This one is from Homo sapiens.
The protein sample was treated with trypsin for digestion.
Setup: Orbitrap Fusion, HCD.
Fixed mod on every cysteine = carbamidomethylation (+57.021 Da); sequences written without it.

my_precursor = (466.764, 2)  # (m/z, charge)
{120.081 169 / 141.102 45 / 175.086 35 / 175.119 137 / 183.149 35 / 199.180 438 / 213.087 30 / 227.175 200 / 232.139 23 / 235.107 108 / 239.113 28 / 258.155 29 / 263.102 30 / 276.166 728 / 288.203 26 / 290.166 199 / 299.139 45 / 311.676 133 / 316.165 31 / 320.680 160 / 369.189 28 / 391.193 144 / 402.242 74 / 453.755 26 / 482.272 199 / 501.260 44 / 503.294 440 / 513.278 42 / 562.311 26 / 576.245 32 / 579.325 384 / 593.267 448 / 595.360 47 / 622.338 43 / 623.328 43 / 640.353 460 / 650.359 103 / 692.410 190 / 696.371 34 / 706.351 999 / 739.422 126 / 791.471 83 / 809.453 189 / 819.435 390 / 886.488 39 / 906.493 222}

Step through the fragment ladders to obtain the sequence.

The neutral mass calculated from the precursor m/z 466.764 and charge 2+ is 931.513 Da.

The y-ion series, read from the C-terminus, with a start of 19.018 (water plus a proton):
y1 175.119: +156.101 = R
y2 276.166: +101.047 = T
y3 391.193: +115.027 = D
y ion 593.267: +202.074 = a gap that could be A + M, or D + S
y ion 706.351: +113.084 = L/I
y ion 819.435: +113.084 = L/I
Interval from the last y ion to the full peptide (MH+): 113.09 = L/I

Partial sequence: LLL[202.074 Da]DTR. Leu and Ile weigh the same, so both are written L.

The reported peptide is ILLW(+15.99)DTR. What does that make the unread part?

The gap of 202.074 is W(+15.99), calculated 202.074.
Its calculated mass is 931.513 Da, and the precursor gives 931.513.

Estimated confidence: 90%
Explained peaks: y1 at 175.119, y2 at 276.166, y3 at 391.193, y4 at 593.267, y5 at 706.351, y6 at 819.435, b2 at 227.175, y2-H2O at 258.155, y4-NH3 at 576.245, a2 at 199.180, int LW(+15.99) at 316.165